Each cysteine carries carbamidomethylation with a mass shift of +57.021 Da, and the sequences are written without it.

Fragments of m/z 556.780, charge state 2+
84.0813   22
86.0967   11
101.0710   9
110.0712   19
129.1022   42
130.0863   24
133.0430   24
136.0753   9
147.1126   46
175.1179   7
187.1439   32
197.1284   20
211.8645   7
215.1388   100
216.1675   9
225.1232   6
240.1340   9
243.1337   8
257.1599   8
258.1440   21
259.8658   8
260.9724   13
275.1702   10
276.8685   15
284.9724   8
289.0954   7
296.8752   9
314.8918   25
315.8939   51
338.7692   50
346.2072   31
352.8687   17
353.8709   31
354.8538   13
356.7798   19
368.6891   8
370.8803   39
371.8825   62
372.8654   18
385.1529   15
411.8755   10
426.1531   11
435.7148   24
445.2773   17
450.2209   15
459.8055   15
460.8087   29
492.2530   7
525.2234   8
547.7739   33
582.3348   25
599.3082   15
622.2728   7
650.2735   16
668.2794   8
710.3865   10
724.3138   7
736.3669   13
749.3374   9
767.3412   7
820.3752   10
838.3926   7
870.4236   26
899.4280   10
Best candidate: EICQHVAQK, probability 99%
Calculated mass: 1111.5444 Da; Bonds covered: 8 of 8; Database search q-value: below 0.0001; Organism: Mus musculus; Order taken from the database: none
Annotation: a2 215.1388, y1 147.1126, y1-H2O 129.1022, prec-H2O^2 547.7739, y3 346.2072, y7 870.4236, y5 582.3348, imm C(cam) 133.0430, y1-NH3 130.0863, y7^2 435.7148, imm K-NH3 84.0813, y2-NH3 258.1440, imm H 110.0712, y4 445.2773, b5-H2O 650.2735, b3-H2O 385.1529, int. CQH 426.1531, imm L/I 86.0967, y2 275.1702, b7-H2O 820.3752, y6 710.3865, imm Q 101.0710, b6-H2O 749.3374, y2-H2O 257.1599, int. CQHV 525.2234, b5 668.2794, b2 243.1337, b6 767.3412, y8^2 492.2530, b7 838.3926, int. CQ 289.0954, b2-H2O 225.1232

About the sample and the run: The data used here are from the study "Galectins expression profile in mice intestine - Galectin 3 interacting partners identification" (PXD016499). Species sampled: Mus musculus. Experimental condition: strain: C57BL/6; material: jejunum enterocytes. The proteins underwent trypsin digestion. MS/MS fragmentation: HCD.